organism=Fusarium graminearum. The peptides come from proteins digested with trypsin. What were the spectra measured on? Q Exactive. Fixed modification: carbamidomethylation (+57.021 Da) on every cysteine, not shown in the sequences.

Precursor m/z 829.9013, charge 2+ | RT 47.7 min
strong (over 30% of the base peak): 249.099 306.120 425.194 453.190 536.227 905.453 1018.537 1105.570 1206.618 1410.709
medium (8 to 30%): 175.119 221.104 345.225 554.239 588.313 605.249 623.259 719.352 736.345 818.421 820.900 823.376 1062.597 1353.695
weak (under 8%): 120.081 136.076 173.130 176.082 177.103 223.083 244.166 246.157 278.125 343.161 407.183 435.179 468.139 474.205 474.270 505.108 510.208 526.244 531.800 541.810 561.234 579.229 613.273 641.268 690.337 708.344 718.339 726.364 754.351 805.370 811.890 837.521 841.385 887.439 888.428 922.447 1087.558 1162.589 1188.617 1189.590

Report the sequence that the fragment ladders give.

Precursor record: m/z 829.9013 | charge 2+ | neutral mass 1657.788 Da.

y fragments, read from the C-terminus, starting with one water and one proton (19.018):
y1 175.119: +156.101 = R
y2 246.157: +71.038 = A
y3 345.225: +99.068 = V
y4 474.270: +129.045 = E
y5 588.313: +114.043 = N
y6 719.352: +131.039 = M
y7 818.421: +99.069 = V
y8 905.453: +87.032 = S
y9 1018.537: +113.084 = L/I
y10 1105.570: +87.033 = S
y11 1206.618: +101.048 = T
y12 1353.695: +147.077 = F
y13 1410.709: +57.014 = G
Last y -> MH+ (whole peptide): 248.09 = a gap consistent with M(+15.99) + T

b series, N-terminal end first, starting from the mass of a proton (1.007):
b2 249.099: +248.092 = a gap consistent with M(+15.99) + T
b3 306.120: +57.021 = G
b4 453.190: +147.070 = F
b5 554.239: +101.049 = T
b6 641.268: +87.029 = S
b7 754.351: +113.083 = L/I
b8 841.385: +87.034 = S

That gives [248.092 Da]GFTSLSVMNEVAR; these steps do not settle the rest. Mass does not tell L from I, so L stands for either.

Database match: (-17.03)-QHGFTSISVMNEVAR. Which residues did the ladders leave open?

(-17.03)-QH accounts for the 248.092 gap (calc. 248.091).
Calculated mass 1657.788 Da; observed 1657.788 Da.

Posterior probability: 99%
Peak labels: 120.081 -> imm. F, 175.119 -> y1, 221.104 -> a2, 246.157 -> y2, 249.099 -> b2, 278.125 -> a3, 306.120 -> b3, 343.161 -> internal NEV, 345.225 -> y3, 425.194 -> a4, 435.179 -> b4-H2O, 453.190 -> b4, 474.205 -> internal VMNE, 474.270 -> y4, 526.244 -> a5, 536.227 -> b5-H2O, 554.239 -> b5, 588.313 -> y5, 613.273 -> a6, 623.259 -> b6-H2O, 641.268 -> b6, 719.352 -> y6, 726.364 -> a7, 736.345 -> b7-H2O, 754.351 -> b7, 818.421 -> y7, 820.900 -> prec-H2O^2, 823.376 -> b8-H2O, 841.385 -> b8, 887.439 -> y8-H2O, 888.428 -> y8-NH3, 905.453 -> y8, 922.447 -> b9-H2O, 1018.537 -> y9, 1087.558 -> y10-H2O, 1105.570 -> y10, 1188.617 -> y11-H2O, 1189.590 -> y11-NH3, 1206.618 -> y11, 1353.695 -> y12, 1410.709 -> y13